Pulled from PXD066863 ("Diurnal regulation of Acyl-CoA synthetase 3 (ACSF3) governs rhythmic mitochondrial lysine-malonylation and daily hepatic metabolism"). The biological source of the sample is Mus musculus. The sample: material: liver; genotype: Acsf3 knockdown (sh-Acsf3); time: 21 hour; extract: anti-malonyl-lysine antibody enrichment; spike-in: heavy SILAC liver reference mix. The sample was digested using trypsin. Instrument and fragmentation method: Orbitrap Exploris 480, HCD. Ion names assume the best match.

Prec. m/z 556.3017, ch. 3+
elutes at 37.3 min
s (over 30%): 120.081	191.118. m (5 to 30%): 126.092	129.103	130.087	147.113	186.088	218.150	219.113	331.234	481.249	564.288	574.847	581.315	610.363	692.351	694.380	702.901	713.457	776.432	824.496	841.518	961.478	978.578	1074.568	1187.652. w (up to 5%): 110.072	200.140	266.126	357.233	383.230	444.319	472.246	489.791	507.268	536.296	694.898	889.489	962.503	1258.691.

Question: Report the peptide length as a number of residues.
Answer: A total of 15 residues.

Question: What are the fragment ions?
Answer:
mz,ion
110.072,H immonium
120.081,F immonium
129.103,y1-H2O
130.087,y1-NH3
147.113,y1
186.088,internal GQ
191.118,a2
200.140,y2-H2O
218.150,y2
219.113,b2
266.126,internal HQ
331.234,y3
357.233,y7++
383.230,internal PTAI
444.319,y4
489.791,y9++
713.457,y7
824.496,y8-NH3
841.518,y8
978.578,y9

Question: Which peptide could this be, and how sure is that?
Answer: AFGQAK(+86.00)HQPTAIIAK
Est. probability: 99%

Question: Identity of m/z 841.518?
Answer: At m/z 841.518: y8, corresponding to the last 8 residues (QPTAIIAK), charge 1+.

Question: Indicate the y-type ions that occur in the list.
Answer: y1, y2, y3, y4, y7, y8 and y9.